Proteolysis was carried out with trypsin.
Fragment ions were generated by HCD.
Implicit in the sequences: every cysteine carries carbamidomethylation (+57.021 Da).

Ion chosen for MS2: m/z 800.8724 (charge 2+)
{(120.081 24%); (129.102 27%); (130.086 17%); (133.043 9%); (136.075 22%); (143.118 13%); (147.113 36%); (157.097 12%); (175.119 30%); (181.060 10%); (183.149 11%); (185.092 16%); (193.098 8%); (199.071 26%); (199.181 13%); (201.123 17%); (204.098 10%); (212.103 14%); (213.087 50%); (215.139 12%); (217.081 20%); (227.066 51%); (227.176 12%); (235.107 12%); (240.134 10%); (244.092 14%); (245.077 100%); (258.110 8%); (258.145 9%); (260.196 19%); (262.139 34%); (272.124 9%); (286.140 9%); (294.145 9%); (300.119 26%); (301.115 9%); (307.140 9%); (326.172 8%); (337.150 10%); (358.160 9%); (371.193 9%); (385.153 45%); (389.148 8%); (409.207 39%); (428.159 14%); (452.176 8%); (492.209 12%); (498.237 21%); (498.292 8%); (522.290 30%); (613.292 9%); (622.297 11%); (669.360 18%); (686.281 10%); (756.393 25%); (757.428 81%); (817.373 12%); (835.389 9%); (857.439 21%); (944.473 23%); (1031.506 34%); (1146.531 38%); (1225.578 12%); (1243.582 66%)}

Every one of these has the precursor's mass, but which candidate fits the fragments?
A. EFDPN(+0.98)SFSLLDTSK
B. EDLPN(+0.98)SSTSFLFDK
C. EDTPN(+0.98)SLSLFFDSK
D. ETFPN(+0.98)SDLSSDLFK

Answer: B

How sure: 99%
Interpreted peaks: 120.08 immonium F, 129.10 y1-18, 130.09 y1-17, 147.11 y1, 185.09 internal PN(+0.98)-28, 213.09 internal PN(+0.98), 217.08 a2, 227.07 b2-18, 235.11 internal SF, 245.08 b2, 262.14 y2, 300.12 internal PN(+0.98)S, 326.17 internal DLP, 358.16 b3, 409.21 y3, 522.29 y4, 613.29 y11-18^2, 622.30 y11^2, 669.36 y5, 756.39 y6, 857.44 y7, 944.47 y8, 1031.51 y9, 1146.53 y10, 1225.58 y11-18, 1243.58 y11